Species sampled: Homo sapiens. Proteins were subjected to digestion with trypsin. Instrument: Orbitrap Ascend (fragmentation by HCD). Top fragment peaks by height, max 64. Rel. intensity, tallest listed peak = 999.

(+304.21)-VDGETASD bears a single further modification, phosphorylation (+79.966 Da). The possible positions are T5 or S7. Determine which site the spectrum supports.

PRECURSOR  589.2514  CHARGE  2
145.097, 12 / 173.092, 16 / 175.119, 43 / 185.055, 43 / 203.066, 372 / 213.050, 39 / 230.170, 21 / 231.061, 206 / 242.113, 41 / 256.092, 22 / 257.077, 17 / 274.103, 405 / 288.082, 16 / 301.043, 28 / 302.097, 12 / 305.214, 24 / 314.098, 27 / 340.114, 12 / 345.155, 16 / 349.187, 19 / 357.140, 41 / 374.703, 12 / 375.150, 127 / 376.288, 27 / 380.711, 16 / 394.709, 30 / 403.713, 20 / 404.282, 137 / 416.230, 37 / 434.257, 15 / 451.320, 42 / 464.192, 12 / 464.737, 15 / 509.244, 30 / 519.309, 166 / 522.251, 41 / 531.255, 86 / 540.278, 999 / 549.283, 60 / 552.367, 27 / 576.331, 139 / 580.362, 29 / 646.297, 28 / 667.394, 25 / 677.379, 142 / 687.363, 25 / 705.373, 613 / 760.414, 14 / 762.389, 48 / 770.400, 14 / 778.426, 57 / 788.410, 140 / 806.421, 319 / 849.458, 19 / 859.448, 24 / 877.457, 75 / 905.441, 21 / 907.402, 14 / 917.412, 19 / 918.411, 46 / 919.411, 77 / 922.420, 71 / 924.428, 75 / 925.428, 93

Agreement with y2 at 301.043, b5 at 806.421 and b6 at 877.457 is found for S7 but not for T5. The answer is S7, corresponding to (+304.21)-VDGETAS(+79.97)D.

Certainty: 99%
Identified fragments: 705.37 is b4; 274.10 is y3-H3PO4; 203.07 is y2-H3PO4; 806.42 is b5; 519.31 is b2; 677.38 is a4; 788.41 is b5-H2O; 576.33 is b3; 404.28 is b1; 375.15 is y4-H3PO4; 877.46 is b6; 778.43 is a5; 301.04 is y2; 376.29 is a1; 687.36 is b4-H2O; 305.21 is intact tag; 859.45 is b6-H2O; 849.46 is a6; 173.09 is TA internal; 145.10 is TA-CO internal; 302.10 is DGE internal